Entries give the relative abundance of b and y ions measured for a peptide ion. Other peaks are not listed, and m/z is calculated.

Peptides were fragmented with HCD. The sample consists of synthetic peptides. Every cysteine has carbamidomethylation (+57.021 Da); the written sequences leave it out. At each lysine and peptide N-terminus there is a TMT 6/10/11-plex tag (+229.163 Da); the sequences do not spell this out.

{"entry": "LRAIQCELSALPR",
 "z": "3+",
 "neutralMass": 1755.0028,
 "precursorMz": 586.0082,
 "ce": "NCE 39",
 "mzs": [175.12, 250.18, 272.17, 385.26, 406.27, 456.29, 486.29, 543.32, 550.81, 607.35, 650.87, 656.41, 686.38, 742.93, 785.45, 945.48],
 "intensities": [40, 30, 40, 20, 30, 30, 20, 100, 90, 50, 100, 60, 80, 20, 20, 20],
 "label": ["y1", "b2++", "y2", "y3", "b5++", "y4", "b6++", "y5", "b7++", "b8++", "b9++", "y6", "b10++", "b11++", "y7", "y8"]}

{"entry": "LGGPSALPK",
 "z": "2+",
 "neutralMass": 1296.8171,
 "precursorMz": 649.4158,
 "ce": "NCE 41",
 "mzs": [343.25, 376.28, 400.28, 457.30, 473.33, 554.35, 586.41, 641.38, 657.45, 712.42, 744.48, 825.50, 841.53, 898.56, 955.58],
 "intensities": [20, 15, 16, 18, 100, 2, 10, 22, 3, 47, 2, 25, 5, 3, 8],
 "label": ["b1", "y1", "b2", "b3", "y2", "b4", "y3", "b5", "y4", "b6", "y5", "b7", "y6", "y7", "y8"]}

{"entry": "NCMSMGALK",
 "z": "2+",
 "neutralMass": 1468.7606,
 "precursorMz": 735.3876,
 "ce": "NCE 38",
 "mzs": [344.21, 376.28, 489.36, 504.24, 560.40, 617.42, 635.28, 722.32, 748.46, 835.49, 853.36, 910.38, 966.53, 981.42, 1094.50, 1126.56],
 "intensities": [47, 100, 29, 40, 13, 42, 26, 48, 27, 41, 23, 31, 13, 46, 23, 20],
 "label": ["b1", "y1", "y2", "b2", "y3", "y4", "b3", "b4", "y5", "y6", "b5", "b6", "y7", "b7", "b8", "y8"]}

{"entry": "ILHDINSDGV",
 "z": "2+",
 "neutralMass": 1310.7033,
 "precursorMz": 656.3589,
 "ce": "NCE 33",
 "mzs": [118.09, 175.11, 290.13, 343.25, 377.17, 411.26, 456.34, 468.28, 491.21, 511.80, 569.31, 593.40, 597.82, 708.42, 821.51, 935.55, 1137.61],
 "intensities": [3, 14, 7, 14, 5, 47, 27, 100, 8, 37, 90, 25, 51, 76, 34, 15, 3],
 "label": ["y1", "y2", "y3", "b1", "y4", "b5++", "b2", "b6++", "y5", "b7++", "b8++", "b3", "b9++", "b4", "b5", "b6", "b8"]}

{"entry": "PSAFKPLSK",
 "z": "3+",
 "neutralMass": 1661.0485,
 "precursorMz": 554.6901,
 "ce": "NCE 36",
 "mzs": [337.23, 376.28, 414.26, 463.31, 485.29, 495.31, 515.85, 543.84, 576.39, 589.39, 600.38, 624.91, 632.36, 643.90, 668.42, 673.44, 989.62, 1030.70, 1177.77, 1335.84],
 "intensities": [2, 24, 9, 24, 12, 65, 17, 4, 9, 17, 13, 15, 13, 9, 17, 100, 3, 5, 2, 2],
 "label": ["y4++", "y1", "b2", "y2", "b3", "b5++", "y5++", "b6++", "y3", "y6++", "b7++", "y7++", "b4", "b8++", "y8++", "y4", "b5", "y5", "y6", "y8"]}

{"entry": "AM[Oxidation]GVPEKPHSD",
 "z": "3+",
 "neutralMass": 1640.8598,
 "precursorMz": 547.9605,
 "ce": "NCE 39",
 "mzs": [134.04, 221.08, 301.21, 358.14, 406.73, 448.24, 455.19, 505.26, 519.77, 594.35, 597.82, 604.33, 642.87, 711.40, 812.45, 830.43, 941.49, 1038.54],
 "intensities": [4, 11, 29, 40, 7, 25, 55, 80, 33, 100, 2, 44, 4, 2, 7, 7, 4, 22],
 "label": ["y1", "y2", "b1", "y3", "y5++", "b2", "y4", "b3", "y7++", "b7++", "y9++", "b4", "b8++", "b9++", "y5", "b6", "y6", "y7"]}

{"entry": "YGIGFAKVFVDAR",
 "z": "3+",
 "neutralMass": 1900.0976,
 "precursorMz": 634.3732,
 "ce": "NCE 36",
 "mzs": [175.12, 246.16, 393.23, 450.26, 563.34, 598.37, 607.32, 620.36, 641.38, 647.90, 669.89, 706.39, 721.43, 726.43, 754.94, 767.43, 770.97, 828.48, 838.47, 864.00, 1338.77],
 "intensities": [12, 100, 6, 5, 6, 13, 2, 5, 1, 10, 3, 2, 11, 2, 9, 3, 6, 85, 2, 5, 1],
 "label": ["y1", "y2", "b1", "b2", "b3", "b7++", "y5", "b4", "y9++", "b8++", "y10++", "y6", "b9++", "y11++", "y12++", "b5", "b10++", "b11++", "b6", "b12++", "y10"]}

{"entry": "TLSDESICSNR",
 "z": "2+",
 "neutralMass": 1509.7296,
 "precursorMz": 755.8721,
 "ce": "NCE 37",
 "mzs": [175.12, 289.16, 331.22, 376.19, 444.30, 531.33, 536.22, 646.36, 649.31, 736.34, 775.40, 862.44, 865.38, 975.52, 980.41, 1067.44, 1135.55, 1180.53, 1222.58],
 "intensities": [66, 9, 68, 16, 29, 17, 15, 83, 10, 45, 48, 86, 100, 30, 16, 43, 13, 37, 3],
 "label": ["y1", "y2", "b1", "y3", "b2", "b3", "y4", "b4", "y5", "y6", "b5", "b6", "y7", "b7", "y8", "y9", "b8", "y10", "b9"]}

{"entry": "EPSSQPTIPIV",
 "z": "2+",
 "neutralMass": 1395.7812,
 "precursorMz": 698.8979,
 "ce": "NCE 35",
 "mzs": [231.17, 328.22, 359.21, 456.27, 542.35, 543.30, 630.33, 639.41, 758.39, 855.44, 956.49, 1069.57],
 "intensities": [21, 96, 29, 4, 8, 15, 21, 4, 100, 6, 62, 44],
 "label": ["y2", "y3", "b1", "b2", "y5", "b3", "b4", "y6", "b5", "b6", "b7", "b8"]}

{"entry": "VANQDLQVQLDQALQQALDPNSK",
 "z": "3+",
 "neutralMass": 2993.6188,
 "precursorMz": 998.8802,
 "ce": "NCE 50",
 "mzs": [329.24, 376.28, 400.28, 463.31, 514.32, 577.35, 642.38, 674.40, 757.40, 789.43, 870.49, 902.51, 973.55, 998.55, 1097.62, 1225.67],
 "intensities": [27, 12, 20, 14, 19, 8, 13, 49, 100, 4, 30, 1, 2, 34, 8, 3],
 "label": ["b1", "y1", "b2", "y2", "b3", "y3", "b4", "y4", "b5", "y5", "b6", "y6", "y7", "b7", "b8", "b9"]}

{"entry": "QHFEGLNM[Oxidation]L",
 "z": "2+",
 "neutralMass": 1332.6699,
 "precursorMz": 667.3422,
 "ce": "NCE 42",
 "mzs": [132.10, 279.14, 358.23, 386.20, 393.18, 414.71, 471.26, 495.29, 506.26, 528.28, 642.36, 771.40, 828.42, 941.50, 1055.55],
 "intensities": [1, 9, 57, 38, 2, 96, 6, 100, 2, 8, 18, 16, 22, 4, 3],
 "label": ["y1", "y2", "b1", "b4++", "y3", "b5++", "b6++", "b2", "y4", "b7++", "b3", "b4", "b5", "b6", "b7"]}

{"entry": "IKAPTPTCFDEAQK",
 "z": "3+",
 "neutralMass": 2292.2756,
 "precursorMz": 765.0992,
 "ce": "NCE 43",
 "mzs": [343.25, 350.76, 376.28, 386.28, 434.80, 485.33, 504.33, 533.85, 575.37, 584.38, 664.39, 700.51, 704.41, 771.55, 795.44, 819.44, 868.60, 966.51, 969.65, 1126.54, 1227.59, 1324.64],
 "intensities": [58, 64, 99, 100, 15, 67, 51, 2, 58, 16, 4, 53, 32, 29, 8, 20, 3, 11, 12, 5, 3, 5],
 "label": ["b1", "b2++", "y1", "b3++", "b4++", "b5++", "y2", "b6++", "y3", "b7++", "b8++", "b2", "y4", "b3", "b10++", "y5", "b4", "y6", "b5", "y7", "y8", "y9"]}